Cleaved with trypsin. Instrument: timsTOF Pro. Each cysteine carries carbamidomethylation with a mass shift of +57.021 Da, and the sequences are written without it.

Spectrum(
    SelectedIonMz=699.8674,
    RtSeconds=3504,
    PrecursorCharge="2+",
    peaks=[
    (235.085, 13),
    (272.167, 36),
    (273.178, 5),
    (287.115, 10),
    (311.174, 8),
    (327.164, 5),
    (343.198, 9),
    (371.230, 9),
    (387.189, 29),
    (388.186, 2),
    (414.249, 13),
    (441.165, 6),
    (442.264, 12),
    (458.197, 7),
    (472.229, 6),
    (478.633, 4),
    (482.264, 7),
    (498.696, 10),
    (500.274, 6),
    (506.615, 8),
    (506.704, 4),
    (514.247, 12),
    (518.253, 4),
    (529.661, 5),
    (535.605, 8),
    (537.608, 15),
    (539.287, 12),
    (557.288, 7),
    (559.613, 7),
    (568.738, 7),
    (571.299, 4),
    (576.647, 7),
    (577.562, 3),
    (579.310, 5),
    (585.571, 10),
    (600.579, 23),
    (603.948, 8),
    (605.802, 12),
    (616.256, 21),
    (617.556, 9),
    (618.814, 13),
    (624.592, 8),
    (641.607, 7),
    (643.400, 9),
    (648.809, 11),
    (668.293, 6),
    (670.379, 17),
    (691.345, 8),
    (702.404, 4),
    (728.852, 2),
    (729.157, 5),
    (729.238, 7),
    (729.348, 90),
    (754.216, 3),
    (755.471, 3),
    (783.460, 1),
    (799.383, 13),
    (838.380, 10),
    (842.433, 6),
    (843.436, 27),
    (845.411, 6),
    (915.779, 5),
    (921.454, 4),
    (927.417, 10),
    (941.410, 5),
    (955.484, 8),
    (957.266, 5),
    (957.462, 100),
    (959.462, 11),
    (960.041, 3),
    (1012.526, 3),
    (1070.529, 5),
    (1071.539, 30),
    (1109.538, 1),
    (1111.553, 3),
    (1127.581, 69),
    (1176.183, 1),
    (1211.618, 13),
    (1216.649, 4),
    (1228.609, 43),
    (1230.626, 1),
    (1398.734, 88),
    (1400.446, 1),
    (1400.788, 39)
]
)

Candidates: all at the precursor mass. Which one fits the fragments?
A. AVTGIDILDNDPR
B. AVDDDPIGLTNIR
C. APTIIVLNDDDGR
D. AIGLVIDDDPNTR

The answer is A, AVTGIDILDNDPR. b and y ions matched: 12 for A, 3 for B, 1 for C and 0 for D.

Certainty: secure
Interpreted peaks:
* 272.167 = y2
* 311.174 = b4-H2O
* 371.230 = int VTGI
* 442.264 = b5
* 539.287 = b6-H2O
* 557.288 = b6
* 605.802 = y11-H2O++
* 670.379 = b7
* 691.345 = precursor-NH3++
* 729.348 = y6
* 783.460 = b8
* 842.433 = y7
* 957.462 = y8
* 1012.526 = b10
* 1070.529 = y9
* 1109.538 = b11-H2O
* 1127.581 = y10
* 1228.609 = y11